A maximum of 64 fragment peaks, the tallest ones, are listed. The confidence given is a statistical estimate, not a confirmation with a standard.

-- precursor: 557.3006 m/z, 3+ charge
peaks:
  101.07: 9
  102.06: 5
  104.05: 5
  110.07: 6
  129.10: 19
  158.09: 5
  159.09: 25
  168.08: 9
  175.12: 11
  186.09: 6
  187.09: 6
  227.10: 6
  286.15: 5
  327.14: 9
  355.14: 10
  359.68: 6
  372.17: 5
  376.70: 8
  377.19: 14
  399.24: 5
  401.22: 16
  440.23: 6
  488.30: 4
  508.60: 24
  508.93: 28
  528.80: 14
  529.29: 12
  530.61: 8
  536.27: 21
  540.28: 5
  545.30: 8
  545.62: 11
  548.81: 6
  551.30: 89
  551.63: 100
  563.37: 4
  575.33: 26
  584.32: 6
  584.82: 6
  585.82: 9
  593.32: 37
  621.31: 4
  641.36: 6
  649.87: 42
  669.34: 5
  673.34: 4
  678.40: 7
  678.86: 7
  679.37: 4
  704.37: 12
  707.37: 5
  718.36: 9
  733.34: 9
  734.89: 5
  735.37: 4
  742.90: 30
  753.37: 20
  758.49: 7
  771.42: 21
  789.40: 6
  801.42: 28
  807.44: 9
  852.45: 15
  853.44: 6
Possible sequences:
* QGWLERVPESANRK (firm, 99%)
Mods: none | Chemical formula: C72H116N24O22 | Monoisotopic mass: 1668.8696 Da | Mass error: +6.2 ppm | Backbone bonds with an ion: 9 of 13 | Source protein: Transcriptional regulator Spx (DEACI_0914, A0A8S0WEM1) | Protein positions: 337-350 | Precursor neutral mass: 1668.880 Da | Stretches of unproven order: R6-V7, A11-K14
Matched peaks:
a1 101.07
imm(E) 102.06
y1-H2O 129.10
a2 158.09
imm(W) 159.09
b2-H2O 168.08
b2 186.09
int(PE) 227.10
int(ER) 286.15
b3-NH3 355.14
b3 372.17
b6-H2O++ 376.70
b6-NH3++ 377.19
int(LER) 399.24
y7++ 401.22
y4 488.30
y9++ 528.80
prec-H2O+++ 551.30
prec-NH3+++ 551.63
y5 575.33
y10-H2O++ 584.32
y10-NH3++ 584.82
y10++ 593.32
y11-NH3++ 641.36
y11++ 649.87
y6 704.37
y12++ 742.90
b6-NH3 753.37
y13++ 771.42
y7 801.42
b7-NH3 852.45
Probable second peptide in the scan: RVESM[Oxidation]NMEDKIFR (3+, m/z 557.61): y1 175.12, y4 563.37, y5 678.40, b6 733.34, y6 807.44

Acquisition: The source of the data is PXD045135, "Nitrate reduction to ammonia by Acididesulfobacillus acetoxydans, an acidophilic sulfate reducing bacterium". The material is from Acididesulfobacillus acetoxydans. Conditions of this sample: strain: DSM 29876; material: cells; medium: anoxic basal medium with glycerol and yeast extract; time: mid-exponential phase; treatment: sulfate as electron acceptor (20 mM sulfate). enzyme=trypsin. Recorded with HCD fragmentation (instrument: Orbitrap Exploris 480).